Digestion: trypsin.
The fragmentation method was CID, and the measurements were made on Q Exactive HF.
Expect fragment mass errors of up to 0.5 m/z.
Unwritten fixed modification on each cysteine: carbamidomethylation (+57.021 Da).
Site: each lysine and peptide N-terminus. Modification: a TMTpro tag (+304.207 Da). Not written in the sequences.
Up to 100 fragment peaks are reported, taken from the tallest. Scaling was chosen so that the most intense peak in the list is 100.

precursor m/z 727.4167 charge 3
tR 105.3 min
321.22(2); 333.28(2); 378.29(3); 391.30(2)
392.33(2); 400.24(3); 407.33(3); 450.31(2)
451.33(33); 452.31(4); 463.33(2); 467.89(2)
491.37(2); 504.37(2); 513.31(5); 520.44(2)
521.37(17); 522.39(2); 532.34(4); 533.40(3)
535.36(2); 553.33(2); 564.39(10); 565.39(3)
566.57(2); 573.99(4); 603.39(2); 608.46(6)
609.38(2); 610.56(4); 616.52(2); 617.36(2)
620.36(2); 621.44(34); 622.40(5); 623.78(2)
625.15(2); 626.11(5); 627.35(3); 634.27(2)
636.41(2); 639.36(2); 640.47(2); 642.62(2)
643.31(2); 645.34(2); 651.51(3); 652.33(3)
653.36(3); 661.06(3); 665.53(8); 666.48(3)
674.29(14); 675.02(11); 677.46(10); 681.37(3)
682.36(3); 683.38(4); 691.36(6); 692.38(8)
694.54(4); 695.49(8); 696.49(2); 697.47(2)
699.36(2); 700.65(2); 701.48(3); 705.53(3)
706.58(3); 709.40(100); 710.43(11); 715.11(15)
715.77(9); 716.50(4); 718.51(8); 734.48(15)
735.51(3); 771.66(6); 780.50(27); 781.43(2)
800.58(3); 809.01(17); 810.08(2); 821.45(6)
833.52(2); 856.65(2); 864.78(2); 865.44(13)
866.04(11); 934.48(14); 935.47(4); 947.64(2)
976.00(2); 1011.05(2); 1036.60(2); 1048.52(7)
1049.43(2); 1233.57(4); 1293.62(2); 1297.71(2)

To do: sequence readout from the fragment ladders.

Precursor m/z 727.4167, charge 3+, neutral mass 2179.228 Da.

y series from the C-terminal end, starting value H2O + H+ (19.018):
y1 451.33: +432.31 = K(+304.21)
y2 564.39: +113.06 = L/I
y3 621.44: +57.05 = G
y4 734.48: +113.04 = L/I
y5 833.52: +99.04 = V
MH+ - last y ion: 1346.72 = an unread stretch

b ladder (N-terminus first), start = proton (1.007):
b2 532.34: +531.33 = a gap that could be A + R, or L/I + N, or Q + V, after taking off the terminal +304.21
b3 692.38: +160.04 = C(+57.02)
b4 821.45: +129.07 = E
b5 934.48: +113.03 = L/I
b6 1048.52: +114.04 = N
b8 1233.57: +185.05 = a gap that could be A + N, or G + Q

From b 1233.57, y 833.52 and the neutral mass: 114.15 = N

Reading, N- to C-terminus: <531.33>CELN<185.05>NVLGLK (unresolved stretches are given as masses). Mass does not tell L from I, so L stands for either.

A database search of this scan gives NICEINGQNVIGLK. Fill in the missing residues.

The gap of 531.33 is [TMTpro]-NI, calculated 531.334.
The gap of 185.05 is GQ, calculated 185.080.
The whole peptide comes to 2179.228 Da, against 2179.228 measured.

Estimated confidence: 0.99
Peaks accounted for:
621.44  y3+
451.33  y1+
780.50  b11++
809.01  b12++
715.11  b10-H2O++
734.48  y4+
674.29  b9++ or b3-H2O+
934.48  b5+
865.44  b13++
564.39  y2+
692.38  b3+
1048.52  b6+
821.45  b4+
622.40  y3+ 13C
532.34  b2+
716.50  y4-H2O+
935.47  b5+ 13C
452.31  y1+ 13C
1233.57  b8+
565.39  y2+ 13C
735.51  y4+ 13C
603.39  y3-H2O+
833.52  y5+
617.36  b8++
1049.43  b6+ 13C